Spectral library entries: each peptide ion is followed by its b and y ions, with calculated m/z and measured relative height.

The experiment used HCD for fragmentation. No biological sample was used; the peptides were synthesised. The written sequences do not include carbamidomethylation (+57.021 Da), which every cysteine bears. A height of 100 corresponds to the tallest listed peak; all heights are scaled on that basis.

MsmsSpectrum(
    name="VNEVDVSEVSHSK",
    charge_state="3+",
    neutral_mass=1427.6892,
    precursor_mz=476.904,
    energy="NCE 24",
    mzs=np.array([147.113, 214.119, 229.622, 234.145, 279.156, 343.161, 343.677, 371.204, 387.193, 436.727, 442.230, 458.236, 494.241, 543.775, 557.257, 557.304, 608.296, 656.325, 665.318, 686.347, 743.357, 773.379, 872.447, 987.474, 1086.543]),
    intensities=np.array([2, 32, 1, 7, 4, 21, 2, 5, 18, 12, 3, 23, 45, 36, 14, 23, 62, 11, 100, 19, 1, 45, 8, 24, 9]),
    ion=["y_1", "b_2", "y_4^2", "y_2", "y_5^2", "b_3", "y_6^2", "y_3", "y_7^2", "y_8^2", "b_4", "y_4", "y_9^2", "y_10^2", "b_5", "y_5", "y_11^2", "b_6", "y_12^2", "y_6", "b_7", "y_7", "y_8", "y_9", "y_10"]
)

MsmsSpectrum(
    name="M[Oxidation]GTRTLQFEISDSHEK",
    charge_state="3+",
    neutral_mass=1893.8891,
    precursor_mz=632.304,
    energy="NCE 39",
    mzs=np.array([147.113, 205.064, 276.155, 282.134, 338.676, 351.656, 402.705, 413.214, 462.213, 500.246, 563.261, 615.273, 676.345, 702.305, 804.403, 815.389, 944.432, 951.472, 1080.514, 1091.500]),
    intensities=np.array([41, 9, 22, 10, 8, 7, 23, 43, 9, 80, 25, 32, 68, 100, 92, 59, 21, 16, 23, 16]),
    ion=["y_1", "b_2", "y_2", "b_5^2", "b_6^2", "y_6^2", "b_7^2", "y_3", "b_4", "y_4", "b_5", "y_5", "b_6", "y_6", "b_7", "y_7", "y_8", "b_8", "b_9", "y_9"]
)

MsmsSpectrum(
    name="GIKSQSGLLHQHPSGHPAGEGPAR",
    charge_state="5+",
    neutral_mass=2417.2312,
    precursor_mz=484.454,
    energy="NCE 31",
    mzs=np.array([171.113, 172.108, 175.119, 200.619, 329.680, 343.209, 377.696, 378.188, 400.230, 423.874, 446.225, 512.247, 514.298, 518.252, 549.941, 555.625, 566.778, 575.322, 586.294, 587.636, 587.976, 601.330, 606.643, 635.308, 635.654, 643.852, 657.331, 658.352, 699.337, 707.351, 754.384, 764.405, 767.867, 771.436]),
    intensities=np.array([10, 5, 25, 4, 4, 7, 100, 68, 39, 5, 7, 29, 5, 16, 36, 21, 50, 6, 93, 12, 9, 10, 26, 14, 21, 13, 33, 24, 7, 10, 50, 5, 7, 9]),
    ion=["b_2", "y_3^2", "y_1", "y_4^2", "b_7^2", "y_3", "y_8^2", "y_12^3", "y_4", "y_13^3", "y_9^2", "y_15^3", "b_5", "y_11^2", "y_16^3", "b_16^3", "y_12^2", "b_11^2", "y_6", "y_17^3", "b_17^3", "b_6", "y_18^3", "y_13^2", "y_19^3", "b_12^2", "y_7", "b_7", "y_14^2", "y_21^3", "y_8", "b_15^2", "y_15^2", "b_8"]
)

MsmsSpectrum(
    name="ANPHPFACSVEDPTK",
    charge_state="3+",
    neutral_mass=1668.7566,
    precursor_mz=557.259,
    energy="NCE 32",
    mzs=np.array([147.113, 186.087, 248.160, 283.140, 344.679, 345.213, 368.182, 420.199, 448.198, 460.240, 468.211, 491.714, 589.283, 625.790, 664.320, 688.351, 694.319, 735.357, 742.846, 775.383, 895.388, 935.414, 982.420, 1006.451, 1153.519, 1250.572]),
    intensities=np.array([23, 57, 10, 3, 5, 100, 5, 16, 3, 24, 4, 2, 69, 17, 11, 40, 14, 29, 24, 65, 9, 12, 10, 10, 3, 67]),
    ion=["y_1", "b_2", "y_2", "b_3", "y_6^2", "y_3", "b_7^2", "b_4", "b_8^2", "y_4", "y_8^2", "b_9^2", "y_5", "y_11^2", "b_6", "y_6", "y_12^2", "b_7", "y_13^2", "y_7", "b_8", "y_8", "b_9", "y_9", "y_10", "y_11"]
)

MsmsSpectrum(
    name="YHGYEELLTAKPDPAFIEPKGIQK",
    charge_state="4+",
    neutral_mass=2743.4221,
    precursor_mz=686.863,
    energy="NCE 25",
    mzs=np.array([147.113, 275.171, 301.130, 335.716, 358.151, 400.237, 445.277, 446.695, 456.779, 480.601, 503.237, 521.214, 523.300, 530.313, 546.979, 553.761, 573.372, 580.661, 614.358, 618.356, 649.328, 650.257, 653.327, 656.051, 670.425, 699.065, 720.398, 742.079, 759.367, 779.299, 784.446, 796.433, 799.467, 807.894, 815.441, 819.964, 824.093, 843.412, 861.127, 866.779, 870.488, 892.384, 912.551, 916.946, 927.030, 973.488, 983.572, 1005.468, 1038.010, 1059.620, 1106.515, 1177.552]),
    intensities=np.array([15, 3, 100, 23, 8, 2, 3, 5, 11, 2, 2, 3, 3, 8, 3, 3, 1, 6, 29, 4, 4, 2, 2, 8, 43, 2, 47, 7, 15, 7, 8, 9, 14, 3, 87, 6, 2, 26, 3, 4, 14, 11, 6, 22, 7, 5, 2, 8, 7, 3, 2, 6]),
    ion=["y_1", "y_2", "b_2", "y_6^2", "b_3", "y_7^2", "y_4", "b_7^2", "y_8^2", "y_13^3", "b_8^2", "b_4", "y_14^3", "y_9^2", "y_15^3", "b_9^2", "y_5", "y_16^3", "y_11^2", "y_17^3", "b_17^3", "b_5", "b_11^2", "y_18^3", "y_6", "y_19^3", "y_13^2", "y_20^3", "b_13^2", "b_6", "y_14^2", "y_21^3", "y_7", "b_14^2", "y_22^3", "y_15^2", "b_22^3", "b_15^2", "y_23^3", "b_23^3", "y_16^2", "b_7", "y_8", "b_16^2", "y_17^2", "b_17^2", "y_18^2", "b_8", "b_18^2", "y_9", "b_9", "b_10"]
)

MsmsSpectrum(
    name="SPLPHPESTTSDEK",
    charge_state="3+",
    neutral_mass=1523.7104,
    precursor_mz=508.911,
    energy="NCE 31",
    mzs=np.array([147.113, 185.092, 276.155, 298.176, 478.214, 497.222, 532.288, 565.752, 579.262, 614.278, 670.820, 680.310, 719.346, 767.342, 896.384, 993.437]),
    intensities=np.array([35, 47, 45, 9, 6, 69, 17, 57, 15, 100, 57, 9, 32, 26, 10, 93]),
    ion=["y_1", "b_2", "y_2", "b_3", "y_4", "y_9^2", "b_5", "y_10^2", "y_5", "y_11^2", "y_12^2", "y_6", "y_13^2", "y_7", "y_8", "y_9"]
)

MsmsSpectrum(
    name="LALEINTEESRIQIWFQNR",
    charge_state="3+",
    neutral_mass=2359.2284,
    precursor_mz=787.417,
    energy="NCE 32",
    mzs=np.array([175.119, 185.128, 282.648, 298.213, 375.688, 427.255, 564.289, 674.368, 738.889, 803.410, 853.934, 863.452, 910.956, 967.498, 991.511, 1032.019, 1088.561, 1104.595, 1124.079]),
    intensities=np.array([15, 35, 4, 13, 4, 20, 5, 22, 17, 23, 37, 4, 100, 99, 8, 76, 60, 4, 21]),
    ion=["y_1", "b_2", "y_4^2", "b_3", "y_5^2", "b_4", "y_4", "y_10^2", "y_11^2", "y_12^2", "y_13^2", "y_6", "y_14^2", "y_15^2", "y_7", "y_16^2", "y_17^2", "y_8", "y_18^2"]
)

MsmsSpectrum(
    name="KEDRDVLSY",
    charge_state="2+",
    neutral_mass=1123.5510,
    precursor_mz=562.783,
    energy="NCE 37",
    mzs=np.array([182.081, 269.113, 322.654, 372.188, 428.730, 472.246, 529.273, 644.300, 743.368, 752.394, 856.452, 867.421, 943.484, 996.463]),
    intensities=np.array([100, 75, 40, 21, 13, 4, 7, 50, 57, 11, 42, 31, 16, 43]),
    ion=["y_1", "y_2", "b_5^2", "b_6^2", "b_7^2", "b_8^2", "b_4", "b_5", "b_6", "y_6", "b_7", "y_7", "b_8", "y_8"]
)